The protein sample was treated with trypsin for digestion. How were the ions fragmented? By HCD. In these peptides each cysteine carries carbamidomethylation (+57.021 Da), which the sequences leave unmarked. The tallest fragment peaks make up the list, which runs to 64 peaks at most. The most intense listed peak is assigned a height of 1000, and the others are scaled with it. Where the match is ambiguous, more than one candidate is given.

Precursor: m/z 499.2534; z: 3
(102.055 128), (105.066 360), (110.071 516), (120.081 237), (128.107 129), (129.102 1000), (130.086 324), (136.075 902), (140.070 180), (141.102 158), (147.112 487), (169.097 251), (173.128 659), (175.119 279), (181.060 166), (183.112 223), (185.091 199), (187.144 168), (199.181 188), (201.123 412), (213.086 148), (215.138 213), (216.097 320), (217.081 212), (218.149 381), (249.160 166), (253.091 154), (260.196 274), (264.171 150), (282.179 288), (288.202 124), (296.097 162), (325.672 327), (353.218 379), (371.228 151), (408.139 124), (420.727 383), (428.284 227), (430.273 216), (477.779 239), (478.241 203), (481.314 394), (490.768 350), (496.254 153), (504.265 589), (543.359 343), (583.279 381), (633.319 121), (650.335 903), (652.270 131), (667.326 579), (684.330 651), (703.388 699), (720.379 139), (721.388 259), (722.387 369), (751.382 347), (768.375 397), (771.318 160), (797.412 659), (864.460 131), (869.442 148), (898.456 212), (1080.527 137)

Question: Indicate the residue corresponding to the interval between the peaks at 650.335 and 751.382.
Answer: The observed gap, 101.047, agrees with the residue mass of threonine (T), 101.048.

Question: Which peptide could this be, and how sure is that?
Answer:
- SQSLSEITPGPHSR, probability 0.99

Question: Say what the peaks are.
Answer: {"y1": 175.119, "y4": 496.254, "y6": 650.335, "y6^2": 325.672, "y7": 751.382, "y8": 864.460, "y10": 1080.527, "b2": 216.097, "y6-NH3": 633.319, "immonium E": 102.055, "immonium H": 110.071}